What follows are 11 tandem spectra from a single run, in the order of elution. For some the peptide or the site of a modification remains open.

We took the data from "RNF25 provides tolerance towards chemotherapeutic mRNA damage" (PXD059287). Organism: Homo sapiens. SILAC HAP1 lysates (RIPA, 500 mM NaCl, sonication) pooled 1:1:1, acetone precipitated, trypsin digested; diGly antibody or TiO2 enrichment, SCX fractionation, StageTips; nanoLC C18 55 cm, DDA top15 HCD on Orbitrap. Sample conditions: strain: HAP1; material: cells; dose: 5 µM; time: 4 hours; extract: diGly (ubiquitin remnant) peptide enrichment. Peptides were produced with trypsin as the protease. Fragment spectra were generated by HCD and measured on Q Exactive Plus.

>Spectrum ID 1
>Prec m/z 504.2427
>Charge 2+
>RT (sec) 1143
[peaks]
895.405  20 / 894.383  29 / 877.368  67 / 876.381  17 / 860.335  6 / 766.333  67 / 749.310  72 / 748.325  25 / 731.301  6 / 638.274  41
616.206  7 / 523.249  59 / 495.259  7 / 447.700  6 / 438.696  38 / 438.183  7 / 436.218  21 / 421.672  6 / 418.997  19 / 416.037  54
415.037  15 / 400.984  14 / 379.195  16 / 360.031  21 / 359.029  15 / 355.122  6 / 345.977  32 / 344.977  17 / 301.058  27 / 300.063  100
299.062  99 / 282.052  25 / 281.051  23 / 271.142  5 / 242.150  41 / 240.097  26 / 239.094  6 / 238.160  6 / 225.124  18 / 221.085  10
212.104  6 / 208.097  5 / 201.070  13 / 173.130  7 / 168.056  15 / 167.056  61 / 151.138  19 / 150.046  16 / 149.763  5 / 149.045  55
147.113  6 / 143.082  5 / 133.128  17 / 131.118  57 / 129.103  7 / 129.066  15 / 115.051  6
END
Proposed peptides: {"IQQDSGC[+125.0477]K[+4.0251]": "90%"}
Species: Homo sapiens
Observed mass: 1006.471 Da
Fragment annotation: y6-NH3 = 749.310, y7-NH3 = 877.368, y6 = 766.333, y4 = 523.249, y5 = 638.274, b2 = 242.150, y7-H2O++ = 438.696, y6-H2O = 748.325, y3 = 436.218, y1 = 151.138, b2-NH3 = 225.124, y7-H2O = 876.381, y1-H2O = 133.128, y2 = 379.195, y7++ = 447.700

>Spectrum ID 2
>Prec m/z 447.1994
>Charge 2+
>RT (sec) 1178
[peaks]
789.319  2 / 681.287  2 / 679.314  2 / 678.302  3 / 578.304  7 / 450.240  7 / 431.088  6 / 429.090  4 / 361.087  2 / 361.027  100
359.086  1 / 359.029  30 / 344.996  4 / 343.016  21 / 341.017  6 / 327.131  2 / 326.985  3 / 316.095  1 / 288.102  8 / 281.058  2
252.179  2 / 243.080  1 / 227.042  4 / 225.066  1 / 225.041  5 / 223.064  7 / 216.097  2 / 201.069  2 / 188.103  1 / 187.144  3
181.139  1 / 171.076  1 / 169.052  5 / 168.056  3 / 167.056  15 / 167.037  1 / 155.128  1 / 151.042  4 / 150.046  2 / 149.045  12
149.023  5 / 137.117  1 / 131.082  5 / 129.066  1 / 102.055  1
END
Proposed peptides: not identified
Observed mass: 892.384 Da

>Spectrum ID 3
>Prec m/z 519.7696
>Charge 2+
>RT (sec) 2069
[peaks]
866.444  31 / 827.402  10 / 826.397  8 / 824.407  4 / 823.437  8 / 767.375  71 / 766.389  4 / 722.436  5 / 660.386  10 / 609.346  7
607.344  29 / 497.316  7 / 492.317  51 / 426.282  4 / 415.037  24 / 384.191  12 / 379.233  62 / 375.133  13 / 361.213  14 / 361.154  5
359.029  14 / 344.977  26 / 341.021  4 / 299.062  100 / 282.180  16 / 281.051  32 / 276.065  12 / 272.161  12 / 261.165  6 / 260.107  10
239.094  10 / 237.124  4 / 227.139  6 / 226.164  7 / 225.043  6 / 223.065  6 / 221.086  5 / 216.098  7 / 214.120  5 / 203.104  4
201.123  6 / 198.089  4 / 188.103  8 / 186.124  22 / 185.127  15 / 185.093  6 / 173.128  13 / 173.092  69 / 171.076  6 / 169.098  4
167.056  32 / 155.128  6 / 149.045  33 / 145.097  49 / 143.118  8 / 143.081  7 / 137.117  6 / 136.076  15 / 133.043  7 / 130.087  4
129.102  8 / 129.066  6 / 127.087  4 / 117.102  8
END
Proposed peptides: {"NTYYASIAK(+8)": "85%"}
Calculated monoisotopic mass: 1037.5273 Da
Species: Homo sapiens
Observed mass: 1037.525 Da
Fragment annotation: immonium Y = 136.076, y6 = 660.386, a2 = 188.103, y7 = 823.437, b2 = 216.098, y2 = 226.164, y5 = 497.316, y1 = 155.128, y1-H2O = 137.117, b3-H2O = 361.154, b2-H2O = 198.089, y4 = 426.282

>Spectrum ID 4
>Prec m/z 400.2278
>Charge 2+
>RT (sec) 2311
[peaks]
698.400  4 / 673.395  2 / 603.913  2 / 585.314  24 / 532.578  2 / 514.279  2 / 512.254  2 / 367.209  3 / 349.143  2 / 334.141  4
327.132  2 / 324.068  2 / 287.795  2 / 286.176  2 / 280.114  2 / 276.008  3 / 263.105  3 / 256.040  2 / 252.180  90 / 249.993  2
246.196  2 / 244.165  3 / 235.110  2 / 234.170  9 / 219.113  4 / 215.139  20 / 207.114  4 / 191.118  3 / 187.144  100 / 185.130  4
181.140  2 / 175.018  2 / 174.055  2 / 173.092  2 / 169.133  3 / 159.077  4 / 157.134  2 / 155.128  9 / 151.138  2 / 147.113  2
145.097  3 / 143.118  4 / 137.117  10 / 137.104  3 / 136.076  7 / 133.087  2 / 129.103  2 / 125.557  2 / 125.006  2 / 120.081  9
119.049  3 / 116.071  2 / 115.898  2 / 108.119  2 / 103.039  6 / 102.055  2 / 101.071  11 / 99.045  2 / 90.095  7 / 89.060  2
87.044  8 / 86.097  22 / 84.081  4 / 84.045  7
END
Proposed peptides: {"TLAFDPK(+8)": "99%"}
Calculated monoisotopic mass: 798.4367 Da
Species: Homo sapiens
Observed mass: 798.441 Da
Fragment annotation: a2 = 187.144, y2 = 252.180, y5 = 585.314, immonium L/I = 86.097, b2 = 215.139, y1-H2O = 137.117, y2-H2O = 234.170, y1 = 155.128, immonium F = 120.081, AFD internal = 334.141, LA internal = 185.130, AF internal = 219.113, y6 = 698.400, AF-CO internal = 191.118, FD internal = 263.105, y3 = 367.209, b3 = 286.176, FD-CO internal = 235.110, y4 = 514.279, LA-CO internal = 157.134

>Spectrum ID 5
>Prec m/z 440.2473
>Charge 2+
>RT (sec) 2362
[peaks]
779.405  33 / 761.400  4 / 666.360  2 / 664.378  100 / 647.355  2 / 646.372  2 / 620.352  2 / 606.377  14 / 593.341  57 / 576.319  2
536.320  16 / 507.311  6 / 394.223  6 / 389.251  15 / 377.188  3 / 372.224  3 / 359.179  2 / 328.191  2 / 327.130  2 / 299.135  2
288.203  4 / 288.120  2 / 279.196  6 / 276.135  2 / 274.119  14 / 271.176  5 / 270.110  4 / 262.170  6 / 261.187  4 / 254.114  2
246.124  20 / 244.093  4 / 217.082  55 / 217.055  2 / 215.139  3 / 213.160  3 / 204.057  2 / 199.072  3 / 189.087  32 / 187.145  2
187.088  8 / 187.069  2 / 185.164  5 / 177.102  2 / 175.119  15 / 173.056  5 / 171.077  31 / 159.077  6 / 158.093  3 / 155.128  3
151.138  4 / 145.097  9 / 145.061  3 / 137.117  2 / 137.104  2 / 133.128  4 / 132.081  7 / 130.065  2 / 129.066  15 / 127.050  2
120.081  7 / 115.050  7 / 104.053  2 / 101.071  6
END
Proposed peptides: {"SWVIDQK(+4)": "90%"}
Calculated monoisotopic mass: 878.4800 Da
Species: Homo sapiens
Observed mass: 878.480 Da
Fragment annotation: a2 = 246.124, b2 = 274.119, y5 = 606.377, y2-NH3 = 262.170, y4 = 507.311, y3 = 394.223, y2 = 279.196, immonium Q = 101.071, y1 = 151.138, y1-H2O = 133.128, y2-H2O = 261.187

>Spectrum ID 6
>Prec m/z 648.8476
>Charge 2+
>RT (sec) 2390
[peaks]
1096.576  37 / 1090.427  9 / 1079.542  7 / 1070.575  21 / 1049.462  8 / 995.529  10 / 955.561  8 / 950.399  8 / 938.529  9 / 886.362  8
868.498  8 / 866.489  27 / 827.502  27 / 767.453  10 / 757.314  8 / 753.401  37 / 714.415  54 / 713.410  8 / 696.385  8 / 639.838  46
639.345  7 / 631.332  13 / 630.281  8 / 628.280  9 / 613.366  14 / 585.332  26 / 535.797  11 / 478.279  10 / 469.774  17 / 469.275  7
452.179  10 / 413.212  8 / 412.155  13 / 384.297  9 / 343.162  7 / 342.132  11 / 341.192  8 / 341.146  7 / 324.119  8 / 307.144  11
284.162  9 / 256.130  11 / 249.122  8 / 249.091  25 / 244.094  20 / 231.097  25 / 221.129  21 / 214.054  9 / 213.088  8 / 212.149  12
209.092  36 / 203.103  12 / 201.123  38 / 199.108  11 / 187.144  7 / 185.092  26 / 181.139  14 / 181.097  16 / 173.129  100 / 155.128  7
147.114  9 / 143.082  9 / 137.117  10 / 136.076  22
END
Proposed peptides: {"TVTELGNQLEGK(+8)": "99%"}
Calculated monoisotopic mass: 1295.6812 Da
Species: Homo sapiens
Observed mass: 1295.681 Da
Fragment annotation: a2 = 173.129, precursor-H2O++ = 639.838, b2 = 201.123, y10 = 1096.576, y7 = 753.401, y8 = 866.489, y2 = 212.149, y1-H2O = 137.117, y9 = 995.529, b3-H2O = 284.162, y3 = 341.192, y6 = 696.385, y10-NH3 = 1079.542, y1 = 155.128

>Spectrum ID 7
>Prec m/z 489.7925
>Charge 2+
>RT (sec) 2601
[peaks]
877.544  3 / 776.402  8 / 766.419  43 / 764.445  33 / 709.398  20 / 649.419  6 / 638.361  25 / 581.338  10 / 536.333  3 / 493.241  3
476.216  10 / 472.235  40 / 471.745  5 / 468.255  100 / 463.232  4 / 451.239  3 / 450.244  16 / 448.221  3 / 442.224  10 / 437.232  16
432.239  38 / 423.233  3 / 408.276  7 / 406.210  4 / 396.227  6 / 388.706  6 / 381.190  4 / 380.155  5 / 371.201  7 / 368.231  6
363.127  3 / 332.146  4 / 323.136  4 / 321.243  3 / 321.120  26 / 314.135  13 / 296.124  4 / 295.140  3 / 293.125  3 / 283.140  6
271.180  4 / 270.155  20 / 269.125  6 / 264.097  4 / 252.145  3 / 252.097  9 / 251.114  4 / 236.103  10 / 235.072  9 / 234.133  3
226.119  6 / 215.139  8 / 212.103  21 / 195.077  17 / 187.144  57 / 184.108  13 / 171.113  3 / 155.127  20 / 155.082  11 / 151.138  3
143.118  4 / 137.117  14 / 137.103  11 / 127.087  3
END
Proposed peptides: {"TLDLQSGLK(+4)": "90%"}
Calculated monoisotopic mass: 977.5695 Da
Species: Homo sapiens
Observed mass: 977.570 Da
Fragment annotation: a2 = 187.144, y7 = 764.445, b2 = 215.139, y4 = 408.276, y6 = 649.419, y5 = 536.333, y1 = 151.138, y3 = 321.243

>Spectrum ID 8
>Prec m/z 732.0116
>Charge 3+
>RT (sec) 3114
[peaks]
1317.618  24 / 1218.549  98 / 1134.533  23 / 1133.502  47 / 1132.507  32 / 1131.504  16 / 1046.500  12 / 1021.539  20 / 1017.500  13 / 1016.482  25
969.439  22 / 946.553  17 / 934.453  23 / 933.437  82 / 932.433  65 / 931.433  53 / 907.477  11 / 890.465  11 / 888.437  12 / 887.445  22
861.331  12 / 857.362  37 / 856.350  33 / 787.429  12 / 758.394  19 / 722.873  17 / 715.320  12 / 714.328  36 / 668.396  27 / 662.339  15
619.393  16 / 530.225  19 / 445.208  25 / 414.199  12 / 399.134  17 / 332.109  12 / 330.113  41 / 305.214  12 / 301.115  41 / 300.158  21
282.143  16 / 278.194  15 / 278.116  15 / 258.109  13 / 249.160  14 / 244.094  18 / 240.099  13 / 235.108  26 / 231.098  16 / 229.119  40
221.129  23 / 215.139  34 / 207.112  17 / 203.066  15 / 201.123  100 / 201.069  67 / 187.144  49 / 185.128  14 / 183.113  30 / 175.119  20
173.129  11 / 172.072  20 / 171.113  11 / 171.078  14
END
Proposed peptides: {"EVAYLGNEVSDEEC[+125.0477]LK[+114.0429]R as its M+1 isotope": "90%"}
Species: Homo sapiens
Observed mass: 2193.013 Da (M+1 peak)
Fragment annotation: a2 = 201.123, y8 = 1218.549, GNE internal = 301.115, b2 = 229.119, y7 13C = 1132.507, y6 = 1016.482, b4-H2O = 445.208, y9 = 1317.618, y5 = 887.445, b3 = 300.158, y1 = 175.119, y4 = 758.394, b3-H2O = 282.143, y7 = 1131.504, y10-NH3++ = 715.320, SDE internal = 332.109, LGNE internal = 414.199

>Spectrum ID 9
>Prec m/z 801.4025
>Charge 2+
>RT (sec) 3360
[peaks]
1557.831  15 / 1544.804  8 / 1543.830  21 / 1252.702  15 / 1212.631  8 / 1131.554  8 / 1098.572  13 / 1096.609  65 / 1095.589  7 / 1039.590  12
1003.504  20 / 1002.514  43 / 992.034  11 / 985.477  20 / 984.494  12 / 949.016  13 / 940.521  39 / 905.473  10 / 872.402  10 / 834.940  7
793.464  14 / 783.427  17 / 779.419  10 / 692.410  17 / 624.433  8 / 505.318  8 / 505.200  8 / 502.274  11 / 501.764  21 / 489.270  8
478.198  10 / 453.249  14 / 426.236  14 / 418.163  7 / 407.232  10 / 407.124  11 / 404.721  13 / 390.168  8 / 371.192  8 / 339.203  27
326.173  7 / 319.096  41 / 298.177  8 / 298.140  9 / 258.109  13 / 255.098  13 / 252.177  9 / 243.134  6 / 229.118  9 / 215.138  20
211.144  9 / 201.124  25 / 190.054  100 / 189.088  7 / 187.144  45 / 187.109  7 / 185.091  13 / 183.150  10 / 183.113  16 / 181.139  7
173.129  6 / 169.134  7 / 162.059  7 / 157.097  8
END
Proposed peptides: {"SDM(ox)GVGVFTPTIEAR(+6)": "99%"}
Calculated monoisotopic mass: 1600.7862 Da
Species: Homo sapiens
Observed mass: 1600.790 Da
Fragment annotation: y10 = 1096.609, y8 = 940.521, y6 = 692.410, y12 = 1252.702, y7 = 793.464, y9 = 1039.590, b4 = 407.124, y2 = 252.177, y1 = 181.139

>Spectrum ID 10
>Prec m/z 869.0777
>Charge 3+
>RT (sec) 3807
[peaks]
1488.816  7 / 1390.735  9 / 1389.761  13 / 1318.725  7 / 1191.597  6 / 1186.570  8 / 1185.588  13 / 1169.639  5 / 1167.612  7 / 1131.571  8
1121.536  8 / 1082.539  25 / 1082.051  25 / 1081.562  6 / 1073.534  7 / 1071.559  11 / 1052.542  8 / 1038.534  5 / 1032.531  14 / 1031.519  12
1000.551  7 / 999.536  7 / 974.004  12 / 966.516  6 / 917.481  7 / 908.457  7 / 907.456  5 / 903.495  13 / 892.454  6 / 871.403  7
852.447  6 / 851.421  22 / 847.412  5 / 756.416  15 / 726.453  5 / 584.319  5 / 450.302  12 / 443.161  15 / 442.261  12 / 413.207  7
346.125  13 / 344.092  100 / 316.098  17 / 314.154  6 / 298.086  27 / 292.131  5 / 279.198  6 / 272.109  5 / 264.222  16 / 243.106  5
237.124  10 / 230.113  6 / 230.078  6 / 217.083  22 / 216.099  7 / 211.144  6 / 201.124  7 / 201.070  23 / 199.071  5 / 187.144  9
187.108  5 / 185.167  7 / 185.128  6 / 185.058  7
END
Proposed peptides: {"C[+125.0477]DVTDNQSEVADK[+4.0251]TEDYLWLK[+4.0251]": "90%"}
Species: Homo sapiens
Observed mass: 2604.211 Da
Fragment annotation: b2 = 344.092, y18++ = 1082.051, a1 = 201.070, TD internal = 217.083, a2 = 316.098, y2 = 264.222, b3 = 443.161, TED internal = 346.125, y11 = 1389.761, y17++ = 1031.519, y3 = 450.302, y16++ = 974.004, y8 = 1071.559, y19++ = 1131.571, VT internal = 201.124, y15-NH3++ = 908.457, y12 = 1488.816, y10 = 1318.725, y18-NH3++ = 1073.534, QS internal = 216.099, DN internal = 230.078, y5 = 726.453, TD-H2O internal = 199.071

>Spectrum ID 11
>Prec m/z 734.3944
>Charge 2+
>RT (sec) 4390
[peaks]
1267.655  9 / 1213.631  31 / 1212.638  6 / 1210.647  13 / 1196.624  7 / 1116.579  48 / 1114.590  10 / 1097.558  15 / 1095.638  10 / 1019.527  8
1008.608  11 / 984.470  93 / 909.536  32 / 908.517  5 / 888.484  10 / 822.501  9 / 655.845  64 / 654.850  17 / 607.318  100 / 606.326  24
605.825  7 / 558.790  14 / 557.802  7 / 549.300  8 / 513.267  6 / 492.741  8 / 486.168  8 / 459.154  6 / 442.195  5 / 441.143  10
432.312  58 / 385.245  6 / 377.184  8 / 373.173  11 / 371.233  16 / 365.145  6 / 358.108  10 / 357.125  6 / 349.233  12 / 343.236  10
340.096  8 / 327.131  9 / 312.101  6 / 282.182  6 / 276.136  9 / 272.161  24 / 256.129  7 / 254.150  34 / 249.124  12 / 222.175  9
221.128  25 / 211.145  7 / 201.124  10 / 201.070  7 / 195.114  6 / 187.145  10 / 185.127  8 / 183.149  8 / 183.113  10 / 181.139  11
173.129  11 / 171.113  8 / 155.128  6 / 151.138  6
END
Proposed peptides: {"VTAVIPC[+125.0477]FPYAR[+6.0201]": "70%"}
Observed mass: 1466.774 Da
Fragment annotation: y7 = 984.470, b3-H2O = 254.150, b3 = 272.161, b4 = 371.233, y8 = 1097.558, a2 = 173.129, y1 = 181.139, a4 = 343.236, b2 = 201.124, b2-H2O = 183.113, y10 = 1267.655, y7++ = 492.741, y9 = 1196.624, TAVI internal = 385.245